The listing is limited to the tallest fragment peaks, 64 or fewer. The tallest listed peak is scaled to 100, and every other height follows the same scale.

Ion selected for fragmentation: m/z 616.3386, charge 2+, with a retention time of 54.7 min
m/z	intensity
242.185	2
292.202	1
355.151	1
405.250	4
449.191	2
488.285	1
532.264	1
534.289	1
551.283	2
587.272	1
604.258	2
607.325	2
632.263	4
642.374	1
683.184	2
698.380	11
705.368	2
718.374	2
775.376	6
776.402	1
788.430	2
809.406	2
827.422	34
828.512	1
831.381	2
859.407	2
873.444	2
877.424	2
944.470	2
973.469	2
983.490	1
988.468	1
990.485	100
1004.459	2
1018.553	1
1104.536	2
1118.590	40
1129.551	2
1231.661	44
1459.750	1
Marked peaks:
- y6, 698.380
- y7, 827.422
- y8, 990.485
- y9, 1118.590
- b2, 242.185
- b3, 405.250
- b4, 534.289
- b8, 944.470
- y7-18, 809.406
- y8-17, 973.469
- y9-17^2, 551.283
- p-18^2, 607.325
- p, 1231.661
First choice: LKYEN[-17.0265]ELALR
Estimated probability: 70%
Other candidates: other (30%)

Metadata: Sample origin: Homo sapiens. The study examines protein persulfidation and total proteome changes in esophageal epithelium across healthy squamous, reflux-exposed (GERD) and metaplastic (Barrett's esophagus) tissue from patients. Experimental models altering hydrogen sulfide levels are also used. Sample conditions: material: esophageal biopsy. enzyme=trypsin. Measurements were performed with timsTOF Pro 2 as the instrument.